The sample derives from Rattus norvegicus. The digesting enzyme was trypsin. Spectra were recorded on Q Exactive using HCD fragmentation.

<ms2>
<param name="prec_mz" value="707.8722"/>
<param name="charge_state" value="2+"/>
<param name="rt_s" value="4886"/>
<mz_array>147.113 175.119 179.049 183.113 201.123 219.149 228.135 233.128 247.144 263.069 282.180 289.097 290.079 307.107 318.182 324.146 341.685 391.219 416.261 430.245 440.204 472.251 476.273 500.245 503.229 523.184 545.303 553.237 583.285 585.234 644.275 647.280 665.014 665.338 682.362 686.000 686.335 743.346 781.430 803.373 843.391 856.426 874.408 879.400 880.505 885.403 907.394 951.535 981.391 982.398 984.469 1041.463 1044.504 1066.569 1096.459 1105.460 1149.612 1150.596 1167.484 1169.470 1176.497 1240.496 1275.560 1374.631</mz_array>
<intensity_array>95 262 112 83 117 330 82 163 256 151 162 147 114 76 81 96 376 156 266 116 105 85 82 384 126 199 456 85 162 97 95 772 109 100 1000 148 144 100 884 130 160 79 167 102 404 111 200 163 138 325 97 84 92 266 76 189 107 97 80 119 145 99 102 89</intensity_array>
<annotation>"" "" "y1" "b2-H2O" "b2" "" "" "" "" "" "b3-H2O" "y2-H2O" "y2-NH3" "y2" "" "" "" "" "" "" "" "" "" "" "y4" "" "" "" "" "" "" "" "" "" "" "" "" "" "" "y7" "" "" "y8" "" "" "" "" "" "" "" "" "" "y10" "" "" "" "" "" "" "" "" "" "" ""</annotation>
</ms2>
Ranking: {"VTVAGLAGKDPVQC[+57.0215]": "probable"}
Modified residues: carbamidomethylation on C14 | Chemical formula: C60H103N17O20S | Calculated mass: 1413.7286 Da | Precursor error: +0.9 ppm | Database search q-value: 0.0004 | Organism: Rattus norvegicus | Precursor neutral mass: 1413.730 Da | Peptide ends: one end was not made by the enzyme